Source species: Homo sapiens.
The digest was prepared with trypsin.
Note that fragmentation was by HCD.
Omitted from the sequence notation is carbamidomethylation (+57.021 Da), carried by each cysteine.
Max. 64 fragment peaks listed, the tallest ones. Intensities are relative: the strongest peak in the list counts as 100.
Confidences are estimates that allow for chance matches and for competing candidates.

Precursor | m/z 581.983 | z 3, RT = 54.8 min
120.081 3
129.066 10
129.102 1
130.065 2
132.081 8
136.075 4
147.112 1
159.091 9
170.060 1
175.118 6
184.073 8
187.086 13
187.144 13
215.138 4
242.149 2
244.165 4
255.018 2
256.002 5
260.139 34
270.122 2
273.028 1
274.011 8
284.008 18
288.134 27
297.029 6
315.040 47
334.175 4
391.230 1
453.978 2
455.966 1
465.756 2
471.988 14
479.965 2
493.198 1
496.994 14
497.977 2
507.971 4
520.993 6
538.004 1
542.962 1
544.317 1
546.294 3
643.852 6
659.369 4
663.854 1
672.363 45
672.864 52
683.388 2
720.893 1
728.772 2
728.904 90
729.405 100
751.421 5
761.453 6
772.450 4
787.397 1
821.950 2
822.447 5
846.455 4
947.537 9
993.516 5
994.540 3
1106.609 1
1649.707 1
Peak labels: y1 (175.118); y4 (544.317); y9++ (643.852); y10++ (672.363); y11++ (728.904); y12++ (821.950); b2 (288.134); y5-NH3 (683.388); y6-NH3 (846.455); y7-NH3 (993.516); y8-NH3 (1106.609); y10-NH3++ (663.854); b2-H2O (270.122); a2 (260.139); int(LGY) (334.175); imm F (120.081); imm Y (136.075); imm W (159.091); y10++ isotope (672.864); y11++ isotope (729.405)
Peptide matches:
1. TWLGYLFYRQQLR (prob. 0.99)
Formula: C84H122N22O19
Calculated monoisotopic mass: 1742.9257 Da
Share of listed intensity explained: 62%
Cleavages seen: 6 of 12
Protein match: Probable thioesterase PNKD (PNKD, Q8N490)
Position in protein: 86-98
Taxon: Homo sapiens
Precursor neutral mass: 1742.927 Da
Order not shown by the fragments: Y5-R9, Q10-L12